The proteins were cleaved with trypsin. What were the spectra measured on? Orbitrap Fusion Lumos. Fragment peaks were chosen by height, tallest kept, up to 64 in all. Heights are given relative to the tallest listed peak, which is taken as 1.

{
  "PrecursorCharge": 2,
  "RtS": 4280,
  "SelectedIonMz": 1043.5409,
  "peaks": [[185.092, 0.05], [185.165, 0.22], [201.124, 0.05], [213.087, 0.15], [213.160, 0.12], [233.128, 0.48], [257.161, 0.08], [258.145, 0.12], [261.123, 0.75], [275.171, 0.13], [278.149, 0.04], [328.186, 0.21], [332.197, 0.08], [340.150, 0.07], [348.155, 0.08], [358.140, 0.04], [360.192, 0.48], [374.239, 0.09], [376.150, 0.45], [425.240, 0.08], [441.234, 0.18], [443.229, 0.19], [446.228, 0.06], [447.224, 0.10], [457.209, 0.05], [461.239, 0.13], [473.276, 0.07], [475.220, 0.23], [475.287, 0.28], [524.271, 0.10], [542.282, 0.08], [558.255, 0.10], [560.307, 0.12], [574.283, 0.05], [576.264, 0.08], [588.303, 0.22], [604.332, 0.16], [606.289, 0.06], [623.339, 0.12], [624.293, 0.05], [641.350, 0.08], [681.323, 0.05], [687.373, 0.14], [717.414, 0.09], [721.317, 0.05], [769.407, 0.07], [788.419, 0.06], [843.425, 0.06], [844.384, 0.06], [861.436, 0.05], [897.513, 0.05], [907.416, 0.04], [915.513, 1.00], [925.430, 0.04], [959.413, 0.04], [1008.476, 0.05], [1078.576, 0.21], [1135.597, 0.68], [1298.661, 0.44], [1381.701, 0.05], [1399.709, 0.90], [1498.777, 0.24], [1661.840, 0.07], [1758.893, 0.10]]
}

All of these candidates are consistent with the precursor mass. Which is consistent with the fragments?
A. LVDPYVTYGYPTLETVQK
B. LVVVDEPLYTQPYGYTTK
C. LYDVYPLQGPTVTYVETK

The answer is A.

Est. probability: 0.99
Peak labels:
| m/z | ion |
|---|---|
| 915.513 | y8 |
| 1399.709 | y12 |
| 261.123 | internal PY |
| 1135.597 | y10 |
| 360.192 | internal PYV |
| 233.128 | internal PY-28 |
| 376.150 | internal DPY |
| 1298.661 | y11 |
| 475.287 | y4 |
| 1498.777 | y13 |
| 475.220 | internal VDPY |
| 185.165 | a2 |
| 588.303 | b5 |
| 1078.576 | y9 |
| 328.186 | b3 |
| 441.234 | internal PTLE |
| 604.332 | y5 |
| 213.087 | internal DP |
| 687.373 | b6 |
| 461.239 | internal PYVT |
| 275.171 | y2 |
| 213.160 | b2 |
| 258.145 | y2-17 |
| 560.307 | a5 |
| 1758.893 | y15 |
| 717.414 | y6 |
| 374.239 | y3 |
| 425.240 | b4 |
| 542.282 | internal PTLET |
| 641.350 | internal PTLETV |
| 257.161 | y2-18 |
| 1661.840 | y14 |
| 788.419 | b7 |
| 185.092 | internal DP-28 |
| 1381.701 | y12-18 |
| 201.124 | internal VT |
| 681.323 | internal PYVTYG |